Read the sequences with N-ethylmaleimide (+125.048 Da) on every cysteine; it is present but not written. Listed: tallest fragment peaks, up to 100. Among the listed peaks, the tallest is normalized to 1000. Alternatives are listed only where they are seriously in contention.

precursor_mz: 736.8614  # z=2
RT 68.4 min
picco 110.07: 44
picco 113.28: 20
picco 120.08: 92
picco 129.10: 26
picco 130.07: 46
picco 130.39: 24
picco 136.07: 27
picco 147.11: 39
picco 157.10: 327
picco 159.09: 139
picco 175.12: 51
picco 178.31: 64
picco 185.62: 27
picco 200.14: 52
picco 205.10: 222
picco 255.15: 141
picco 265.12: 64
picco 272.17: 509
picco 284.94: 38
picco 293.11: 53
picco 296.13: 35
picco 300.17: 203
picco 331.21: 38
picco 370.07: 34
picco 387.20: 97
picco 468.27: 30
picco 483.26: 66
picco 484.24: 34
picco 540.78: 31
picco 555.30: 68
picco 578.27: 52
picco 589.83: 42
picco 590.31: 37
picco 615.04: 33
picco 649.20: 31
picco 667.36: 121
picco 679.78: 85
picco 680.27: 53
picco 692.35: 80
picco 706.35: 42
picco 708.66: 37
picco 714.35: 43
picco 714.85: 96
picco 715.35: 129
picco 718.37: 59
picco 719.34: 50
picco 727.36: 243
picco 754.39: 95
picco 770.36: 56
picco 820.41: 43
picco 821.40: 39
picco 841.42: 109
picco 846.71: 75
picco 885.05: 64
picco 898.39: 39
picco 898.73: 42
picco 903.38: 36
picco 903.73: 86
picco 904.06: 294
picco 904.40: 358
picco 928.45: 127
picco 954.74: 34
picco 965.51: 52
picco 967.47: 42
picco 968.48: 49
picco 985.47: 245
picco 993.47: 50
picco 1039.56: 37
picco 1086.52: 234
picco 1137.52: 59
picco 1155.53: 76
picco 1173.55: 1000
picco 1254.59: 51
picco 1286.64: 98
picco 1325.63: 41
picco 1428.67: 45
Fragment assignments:
  175.12 y1
  667.36 y5
  754.39 y6
  841.42 y7
  928.45 y8
  985.47 y9
  1086.52 y10
  1173.55 y11
  1286.64 y12
  300.17 b2
  387.20 b3
  719.34 b7
  484.24 y9-H2O++
  1155.53 y11-H2O
  272.17 a2
  120.08 Imm-F
  159.09 Imm-W
Top candidate: WLSTGSSSPFFTR
Confidence: confident, 99%
Formula: C68H97N17O20; Mass error: -0.9 ppm; Neutral mass: 1471.708 Da
Likely interfering peptide: TMGDWCHEQGIEPSEFFQHSHGVR, charge 4, m/z 735.57; its peaks: y3 331.21, y4 468.27, y5 555.30, y6 692.35, y7 820.41

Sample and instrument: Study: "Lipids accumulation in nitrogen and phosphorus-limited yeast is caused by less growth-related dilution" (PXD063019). Species listed for the study: Yarrowia lipolytica and Rhodotorula toruloides. The sample: strain: IFO0880; material: cells; method: label-free data-dependent acquisition, Orbitrap Fusion Lumos. Cleaved with trypsin. MS2 fragmentation method: HCD.